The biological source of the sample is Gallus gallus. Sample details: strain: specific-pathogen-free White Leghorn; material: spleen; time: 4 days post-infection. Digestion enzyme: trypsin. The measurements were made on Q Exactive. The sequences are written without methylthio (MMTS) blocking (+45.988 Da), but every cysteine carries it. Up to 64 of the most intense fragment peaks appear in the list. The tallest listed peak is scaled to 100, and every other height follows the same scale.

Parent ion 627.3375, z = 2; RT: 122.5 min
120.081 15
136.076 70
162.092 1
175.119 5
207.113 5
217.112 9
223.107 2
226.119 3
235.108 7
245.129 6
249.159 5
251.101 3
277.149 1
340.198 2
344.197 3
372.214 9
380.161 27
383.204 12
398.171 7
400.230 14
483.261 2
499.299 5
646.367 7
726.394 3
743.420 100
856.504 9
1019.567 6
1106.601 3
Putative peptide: FSYLPFVPQR
Probability correct: 99%
Precursor mass error: +0.0 ppm
Cleavages seen: 8 of 9
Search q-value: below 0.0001
Observed mass: 1252.660 Da
Residues whose order the peaks leave open: P8-Q9
Ions assigned: 120.08 immonium F, 136.08 immonium Y, 175.12 y1, 207.11 a2, 223.11 int. SY-CO, 226.12 int. PQ, 235.11 b2, 245.13 int. PF, 251.10 int. SY, 344.20 int. PFV, 372.21 y6++, 380.16 b3-H2O, 383.20 y3-NH3, 398.17 b3, 400.23 y3, 499.30 y4, 646.37 y5, 726.39 y6-NH3, 743.42 y6, 856.50 y7, 1019.57 y8, 1106.60 y9